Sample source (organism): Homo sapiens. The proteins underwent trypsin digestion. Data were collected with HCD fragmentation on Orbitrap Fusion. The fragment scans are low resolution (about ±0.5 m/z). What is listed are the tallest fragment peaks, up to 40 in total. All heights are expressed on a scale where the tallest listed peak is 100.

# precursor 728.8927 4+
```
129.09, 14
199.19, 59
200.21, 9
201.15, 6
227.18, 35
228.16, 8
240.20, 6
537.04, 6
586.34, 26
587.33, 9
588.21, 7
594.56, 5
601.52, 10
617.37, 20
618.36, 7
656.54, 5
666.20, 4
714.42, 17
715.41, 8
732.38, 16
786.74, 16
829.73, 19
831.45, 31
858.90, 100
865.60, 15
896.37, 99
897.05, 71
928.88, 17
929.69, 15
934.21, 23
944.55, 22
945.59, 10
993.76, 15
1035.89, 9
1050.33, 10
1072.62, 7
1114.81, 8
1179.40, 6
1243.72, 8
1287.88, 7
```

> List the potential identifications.
LLLSEEEIEKGVEIEEKIVDNLQSR (confidence 0.99)

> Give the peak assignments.
617.37 (y5) | 732.38 (y6) | 831.45 (y7) | 944.55 (y8) | 1072.62 (y9) | 537.04 (y9++) | 601.52 (y10++) | 666.20 (y11++) | 928.88 (y16++) | 993.76 (y17++) | 1050.33 (y18++) | 1114.81 (y19++) | 1179.40 (y20++) | 1243.72 (y21++) | 829.73 (y21+++) | 858.90 (y22+++) | 896.37 (y23+++) | 934.21 (y24+++) | 227.18 (b2) | 199.19 (a2) | 786.74 (y20+++ or y13++) | 618.36 (y5 isotope) | 945.59 (y8 isotope)

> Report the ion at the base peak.
m/z 858.90 is y22+++: the last 22 residues (SEEEIEKGVEIEEKIVDNLQSR), charge 3+.